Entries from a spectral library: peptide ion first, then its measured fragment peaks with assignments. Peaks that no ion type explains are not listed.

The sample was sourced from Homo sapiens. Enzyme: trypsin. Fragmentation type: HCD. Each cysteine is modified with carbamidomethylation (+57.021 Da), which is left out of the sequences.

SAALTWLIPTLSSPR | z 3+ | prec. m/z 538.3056
131.08: 12 <a2+>, 159.08: 14 <b2+>
159.09: 8 <imm W>, 171.11: 10 <int(PT-CO)>
199.11: 8 <int(PT)>, 201.12: 5 <int(LS)>
230.11: 11 <b3+>, 255.14: 5 <y2-NH3+>
272.17: 5 <y2+>, 288.13: 9 <int(TW)>
379.21: 34 <y7++>, 401.22: 8 <int(LTW)>
426.23: 7 <b5-H2O+>, 446.23: 19 <y4+>
559.32: 22 <y5+>, 612.31: 14 <b6-H2O+>
630.32: 10 <b6+>, 660.36: 22 <y6+>
725.40: 11 <b7-H2O+>, 739.41: 13 <y7-H2O+>
743.41: 6 <b7+>, 757.42: 100 <y7+>
870.50: 5 <y8+>
Probability correct: 0.99

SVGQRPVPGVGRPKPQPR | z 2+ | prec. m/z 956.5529
272.17: 2 <y2+>, 497.28: 2 <y4+>
500.29: 2 <a5+>, 528.29: 9 <b5+>
722.43: 4 <y6+>, 724.41: 1 <b7+>
770.96: 2 <y14++>, 820.97: 1 <b16++>
821.47: 2 <b8+>, 869.50: 2 <b17++>
869.99: 3 <b17++ iso1>, 918.52: 4 <y8-NH3+>
947.55: 19 <prec-H2O++>, 948.04: 100 <prec-NH3++>
1171.67: 2 <y11-NH3+>, 1188.70: 1 <y11+>
1190.67: 2 <b12+>, 1367.79: 3 <y13-NH3+>
1384.82: 6 <y13+>
Probability correct: 0.99

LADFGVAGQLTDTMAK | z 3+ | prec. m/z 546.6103
120.08: 13 <imm F>, 129.07: 31 <int(AG)>
129.10: 20 <y1-H2O+>, 130.09: 7 <y1-NH3+>
147.11: 13 <y1+>, 157.13: 32 <a2+>
185.13: 21 <b2+>, 186.09: 28 <int(GQ)>
205.10: 11 <int(FG)>, 217.08: 12 <int(TD)>
218.15: 29 <y2+>, 235.11: 18 <int(DF-CO)>
257.12: 16 <int(AGQ)>, 263.10: 15 <int(DF)>
300.12: 11 <int(TDT-H2O)>, 300.15: 23 <b3+>
304.16: 15 <int(FGV)>, 318.13: 9 <int(TDT)>
320.12: 28 <int(DFG)>, 349.19: 15 <y3+>
419.19: 8 <int(DFGV)>, 450.24: 46 <y4+>
504.24: 18 <b5+>, 565.26: 34 <y5+>
603.31: 34 <b6+>, 648.30: 7 <y6-H2O+>
666.31: 100 <y6+>, 674.35: 9 <b7+>
761.38: 12 <y7-H2O+>, 779.39: 57 <y7+>
890.42: 11 <y8-NH3+>, 964.48: 10 <y9+>
1035.51: 8 <y10+>
Probability correct: 0.99